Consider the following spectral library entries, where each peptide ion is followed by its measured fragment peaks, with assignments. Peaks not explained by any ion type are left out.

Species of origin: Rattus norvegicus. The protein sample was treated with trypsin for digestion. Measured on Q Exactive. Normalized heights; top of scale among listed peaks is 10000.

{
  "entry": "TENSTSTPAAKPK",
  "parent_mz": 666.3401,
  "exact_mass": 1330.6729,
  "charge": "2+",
  "mz": [129.102, 147.113, 169.098, 174.087, 200.140, 202.083, 203.103, 226.153, 231.096, 240.135, 244.167, 341.183, 345.139, 372.261, 414.159, 432.174, 443.294, 611.380, 712.435, 799.469, 900.497, 987.531, 1084.564, 1101.592],
  "intensity": [4111, 1212, 1125, 843, 2092, 2106, 9991, 1790, 10000, 3941, 6611, 917, 1822, 2201, 1268, 946, 810, 7394, 2412, 5036, 3161, 2830, 927, 4597],
  "assignment": ["y1-H2O", "y1", "internal-PA", "internal-NS-CO", "internal-AK", "internal-NS", "a2", "y2-H2O", "b2", "internal-PAA", "y2", "internal-TPAA", "b3", "y3", "b4-H2O", "b4", "y4", "y6", "y7", "y8", "y9", "y10", "y11-NH3", "y11"]
}
Chance of being right: 99%